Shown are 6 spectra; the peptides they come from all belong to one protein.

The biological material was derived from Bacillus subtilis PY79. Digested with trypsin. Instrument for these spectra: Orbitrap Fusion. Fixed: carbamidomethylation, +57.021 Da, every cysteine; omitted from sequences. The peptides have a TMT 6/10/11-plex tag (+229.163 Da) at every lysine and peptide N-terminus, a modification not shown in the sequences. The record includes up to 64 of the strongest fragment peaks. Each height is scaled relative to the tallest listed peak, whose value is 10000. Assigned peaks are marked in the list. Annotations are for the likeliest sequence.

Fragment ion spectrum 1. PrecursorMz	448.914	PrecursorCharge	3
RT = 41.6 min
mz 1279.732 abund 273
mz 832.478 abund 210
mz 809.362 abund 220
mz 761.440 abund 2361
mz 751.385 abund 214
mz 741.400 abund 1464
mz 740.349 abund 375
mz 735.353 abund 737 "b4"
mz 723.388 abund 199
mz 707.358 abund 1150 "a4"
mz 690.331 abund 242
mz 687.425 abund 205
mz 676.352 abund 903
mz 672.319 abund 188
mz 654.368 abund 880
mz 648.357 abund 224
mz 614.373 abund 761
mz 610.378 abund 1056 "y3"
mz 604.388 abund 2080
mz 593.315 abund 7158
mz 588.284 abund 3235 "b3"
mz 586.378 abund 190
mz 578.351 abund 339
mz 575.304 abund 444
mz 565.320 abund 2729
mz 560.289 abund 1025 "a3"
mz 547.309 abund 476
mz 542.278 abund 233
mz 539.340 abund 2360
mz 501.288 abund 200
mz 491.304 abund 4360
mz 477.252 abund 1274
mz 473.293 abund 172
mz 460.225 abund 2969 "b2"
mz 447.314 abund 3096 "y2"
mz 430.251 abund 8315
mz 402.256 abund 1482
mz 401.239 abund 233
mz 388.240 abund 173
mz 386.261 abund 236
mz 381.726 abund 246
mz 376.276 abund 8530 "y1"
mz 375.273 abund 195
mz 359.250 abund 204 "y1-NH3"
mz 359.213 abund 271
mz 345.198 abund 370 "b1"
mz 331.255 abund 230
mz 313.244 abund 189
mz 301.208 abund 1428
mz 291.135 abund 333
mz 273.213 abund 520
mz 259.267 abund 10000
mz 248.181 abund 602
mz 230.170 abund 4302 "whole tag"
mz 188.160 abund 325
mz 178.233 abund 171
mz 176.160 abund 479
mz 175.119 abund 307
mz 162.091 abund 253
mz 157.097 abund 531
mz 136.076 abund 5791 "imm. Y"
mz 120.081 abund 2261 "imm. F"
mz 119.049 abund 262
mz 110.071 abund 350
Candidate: DDQFYAK, 90%; alternatively AEYM[+15.9949]LDK with an M+1 precursor, 5%
Another sequence also explains some of the peaks.

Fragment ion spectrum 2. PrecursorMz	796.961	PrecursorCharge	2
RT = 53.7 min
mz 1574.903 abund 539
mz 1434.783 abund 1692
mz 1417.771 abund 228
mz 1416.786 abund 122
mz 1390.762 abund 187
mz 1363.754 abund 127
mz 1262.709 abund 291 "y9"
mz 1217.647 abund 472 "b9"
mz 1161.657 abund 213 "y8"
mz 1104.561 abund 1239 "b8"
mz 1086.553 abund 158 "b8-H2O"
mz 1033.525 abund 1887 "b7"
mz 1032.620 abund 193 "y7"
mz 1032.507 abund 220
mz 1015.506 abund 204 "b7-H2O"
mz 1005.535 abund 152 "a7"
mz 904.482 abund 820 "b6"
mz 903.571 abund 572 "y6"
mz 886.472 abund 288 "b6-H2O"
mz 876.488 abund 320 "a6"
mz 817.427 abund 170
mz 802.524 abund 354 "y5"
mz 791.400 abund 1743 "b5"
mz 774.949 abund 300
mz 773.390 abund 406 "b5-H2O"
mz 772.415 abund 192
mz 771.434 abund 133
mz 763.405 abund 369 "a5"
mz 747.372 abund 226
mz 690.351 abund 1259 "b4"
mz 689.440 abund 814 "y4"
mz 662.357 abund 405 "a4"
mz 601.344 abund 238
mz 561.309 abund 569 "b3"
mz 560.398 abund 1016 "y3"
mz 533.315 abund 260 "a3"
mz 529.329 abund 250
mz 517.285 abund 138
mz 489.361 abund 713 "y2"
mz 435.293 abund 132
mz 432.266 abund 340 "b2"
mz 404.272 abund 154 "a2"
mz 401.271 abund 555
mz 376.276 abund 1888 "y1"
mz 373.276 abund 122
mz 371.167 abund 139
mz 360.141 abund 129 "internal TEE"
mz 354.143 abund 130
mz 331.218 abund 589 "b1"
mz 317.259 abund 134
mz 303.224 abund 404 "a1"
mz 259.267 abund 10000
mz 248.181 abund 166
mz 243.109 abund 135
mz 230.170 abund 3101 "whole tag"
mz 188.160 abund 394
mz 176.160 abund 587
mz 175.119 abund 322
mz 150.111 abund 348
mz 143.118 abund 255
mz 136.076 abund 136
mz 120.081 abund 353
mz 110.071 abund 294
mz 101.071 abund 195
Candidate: TTEETIEAIK, 99%

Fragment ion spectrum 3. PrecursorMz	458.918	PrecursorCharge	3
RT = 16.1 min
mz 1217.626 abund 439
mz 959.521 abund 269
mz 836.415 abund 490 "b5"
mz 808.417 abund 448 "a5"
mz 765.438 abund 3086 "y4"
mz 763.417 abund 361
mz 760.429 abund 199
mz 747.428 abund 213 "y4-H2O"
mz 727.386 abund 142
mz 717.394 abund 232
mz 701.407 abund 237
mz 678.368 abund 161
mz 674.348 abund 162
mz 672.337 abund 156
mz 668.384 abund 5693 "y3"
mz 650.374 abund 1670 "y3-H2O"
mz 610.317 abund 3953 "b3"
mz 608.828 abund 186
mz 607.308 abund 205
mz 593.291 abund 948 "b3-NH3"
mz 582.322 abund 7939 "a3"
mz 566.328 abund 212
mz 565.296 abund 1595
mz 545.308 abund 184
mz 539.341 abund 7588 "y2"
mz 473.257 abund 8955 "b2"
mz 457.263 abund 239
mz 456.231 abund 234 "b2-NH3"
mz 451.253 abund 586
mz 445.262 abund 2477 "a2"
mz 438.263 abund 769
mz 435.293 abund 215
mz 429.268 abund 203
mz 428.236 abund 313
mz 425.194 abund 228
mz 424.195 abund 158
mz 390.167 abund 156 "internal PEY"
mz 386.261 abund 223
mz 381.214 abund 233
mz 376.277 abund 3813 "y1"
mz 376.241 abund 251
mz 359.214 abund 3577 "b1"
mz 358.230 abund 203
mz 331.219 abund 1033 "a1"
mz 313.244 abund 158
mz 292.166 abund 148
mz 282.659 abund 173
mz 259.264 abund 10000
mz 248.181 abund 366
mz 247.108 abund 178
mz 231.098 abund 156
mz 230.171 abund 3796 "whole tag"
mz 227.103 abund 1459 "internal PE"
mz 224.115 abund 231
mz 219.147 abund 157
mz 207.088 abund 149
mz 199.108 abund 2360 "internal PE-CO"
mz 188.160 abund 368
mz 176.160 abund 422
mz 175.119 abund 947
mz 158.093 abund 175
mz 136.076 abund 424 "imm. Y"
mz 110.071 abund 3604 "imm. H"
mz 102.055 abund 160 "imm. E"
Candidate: ENHPEYK, 99%

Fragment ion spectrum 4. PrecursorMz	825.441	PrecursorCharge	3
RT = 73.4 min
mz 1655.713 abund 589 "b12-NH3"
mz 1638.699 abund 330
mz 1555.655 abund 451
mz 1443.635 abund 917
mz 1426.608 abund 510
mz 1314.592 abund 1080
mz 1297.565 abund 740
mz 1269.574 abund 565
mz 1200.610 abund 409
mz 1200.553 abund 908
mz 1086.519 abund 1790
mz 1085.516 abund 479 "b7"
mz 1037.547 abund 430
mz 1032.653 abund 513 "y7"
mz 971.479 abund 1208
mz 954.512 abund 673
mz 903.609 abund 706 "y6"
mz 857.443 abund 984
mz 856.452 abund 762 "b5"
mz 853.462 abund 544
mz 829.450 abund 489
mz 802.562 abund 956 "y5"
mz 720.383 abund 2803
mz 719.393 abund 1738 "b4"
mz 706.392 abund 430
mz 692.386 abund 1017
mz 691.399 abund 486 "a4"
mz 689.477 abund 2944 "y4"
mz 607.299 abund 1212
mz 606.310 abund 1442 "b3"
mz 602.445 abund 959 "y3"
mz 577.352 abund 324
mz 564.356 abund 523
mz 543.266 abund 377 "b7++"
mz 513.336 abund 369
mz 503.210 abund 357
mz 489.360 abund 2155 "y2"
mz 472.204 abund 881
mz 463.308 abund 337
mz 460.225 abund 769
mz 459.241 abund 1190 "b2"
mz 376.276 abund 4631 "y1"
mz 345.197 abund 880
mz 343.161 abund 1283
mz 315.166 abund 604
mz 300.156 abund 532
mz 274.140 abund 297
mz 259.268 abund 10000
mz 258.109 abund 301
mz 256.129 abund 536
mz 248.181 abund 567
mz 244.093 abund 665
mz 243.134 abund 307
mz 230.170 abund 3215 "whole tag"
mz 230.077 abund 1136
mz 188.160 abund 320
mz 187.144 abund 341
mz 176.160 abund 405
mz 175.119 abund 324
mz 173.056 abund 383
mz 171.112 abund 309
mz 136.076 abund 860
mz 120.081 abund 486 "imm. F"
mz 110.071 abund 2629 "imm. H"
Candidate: NDFLHNDNNEETISLIK, 90%

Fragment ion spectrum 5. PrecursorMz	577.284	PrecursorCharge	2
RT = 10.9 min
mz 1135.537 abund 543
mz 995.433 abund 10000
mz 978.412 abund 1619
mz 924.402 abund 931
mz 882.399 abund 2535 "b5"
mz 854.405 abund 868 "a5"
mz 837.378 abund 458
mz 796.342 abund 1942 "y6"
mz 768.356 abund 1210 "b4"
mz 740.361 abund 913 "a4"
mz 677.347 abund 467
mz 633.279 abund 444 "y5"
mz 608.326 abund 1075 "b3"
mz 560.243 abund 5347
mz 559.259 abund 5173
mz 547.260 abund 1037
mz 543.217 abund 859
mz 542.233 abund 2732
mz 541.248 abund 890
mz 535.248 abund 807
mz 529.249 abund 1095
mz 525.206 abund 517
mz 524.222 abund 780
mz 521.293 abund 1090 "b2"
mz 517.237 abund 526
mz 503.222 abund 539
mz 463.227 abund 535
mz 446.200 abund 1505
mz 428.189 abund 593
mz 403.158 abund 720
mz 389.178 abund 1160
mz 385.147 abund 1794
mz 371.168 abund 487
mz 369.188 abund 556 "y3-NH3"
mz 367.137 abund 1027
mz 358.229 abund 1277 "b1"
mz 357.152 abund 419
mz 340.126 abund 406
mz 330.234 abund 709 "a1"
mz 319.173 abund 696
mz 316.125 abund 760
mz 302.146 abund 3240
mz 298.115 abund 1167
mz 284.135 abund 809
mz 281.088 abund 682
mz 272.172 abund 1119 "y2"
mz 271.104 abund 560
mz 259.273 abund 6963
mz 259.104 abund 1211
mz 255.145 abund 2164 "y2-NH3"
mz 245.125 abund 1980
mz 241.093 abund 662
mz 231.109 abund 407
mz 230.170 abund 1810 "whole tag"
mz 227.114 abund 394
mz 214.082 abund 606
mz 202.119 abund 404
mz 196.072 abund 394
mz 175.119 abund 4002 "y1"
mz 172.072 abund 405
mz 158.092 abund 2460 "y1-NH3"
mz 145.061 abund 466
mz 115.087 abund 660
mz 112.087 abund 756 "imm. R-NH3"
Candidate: QYSCNPR, 99%

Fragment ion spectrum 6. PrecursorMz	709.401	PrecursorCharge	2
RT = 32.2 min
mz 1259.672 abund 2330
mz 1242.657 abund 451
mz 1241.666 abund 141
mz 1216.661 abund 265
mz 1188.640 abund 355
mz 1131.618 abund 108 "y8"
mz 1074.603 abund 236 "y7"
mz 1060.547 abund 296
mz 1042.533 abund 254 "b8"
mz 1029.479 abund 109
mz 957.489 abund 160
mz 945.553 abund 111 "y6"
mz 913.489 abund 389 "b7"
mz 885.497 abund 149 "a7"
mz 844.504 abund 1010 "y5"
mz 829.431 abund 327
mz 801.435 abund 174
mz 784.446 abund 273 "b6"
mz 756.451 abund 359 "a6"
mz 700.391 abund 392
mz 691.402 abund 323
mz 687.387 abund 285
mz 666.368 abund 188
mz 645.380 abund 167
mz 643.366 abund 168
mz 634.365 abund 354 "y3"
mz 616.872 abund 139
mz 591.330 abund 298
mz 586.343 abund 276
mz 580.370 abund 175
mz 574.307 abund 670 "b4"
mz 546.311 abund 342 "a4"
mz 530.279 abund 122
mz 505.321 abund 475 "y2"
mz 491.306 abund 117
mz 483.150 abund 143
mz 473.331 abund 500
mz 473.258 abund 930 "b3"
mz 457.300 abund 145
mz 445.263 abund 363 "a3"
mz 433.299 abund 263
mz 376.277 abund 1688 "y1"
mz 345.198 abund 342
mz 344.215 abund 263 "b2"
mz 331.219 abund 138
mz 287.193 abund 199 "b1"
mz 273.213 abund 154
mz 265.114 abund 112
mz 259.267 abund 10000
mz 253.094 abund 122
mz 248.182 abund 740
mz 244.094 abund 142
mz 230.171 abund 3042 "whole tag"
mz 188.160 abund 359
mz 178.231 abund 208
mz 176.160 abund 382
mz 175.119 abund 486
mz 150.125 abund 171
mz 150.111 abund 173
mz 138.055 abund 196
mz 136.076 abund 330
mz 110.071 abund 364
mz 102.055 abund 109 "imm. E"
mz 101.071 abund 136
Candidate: GGETPIEEK, 99%

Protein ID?
Teichoic acid poly(glycerol phosphate) polymerase (tagF, P13485).

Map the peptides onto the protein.
GGETPIEEK (211-219), QYSCNPR (393-399), ENHPEYK (407-413), NDFLHNDNNEETISLIK (541-557), DDQFYAK (577-583), TTEETIEAIK (697-706).

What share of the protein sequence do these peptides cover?
Residues covered: 57; residues in the protein: 746; coverage: 8%.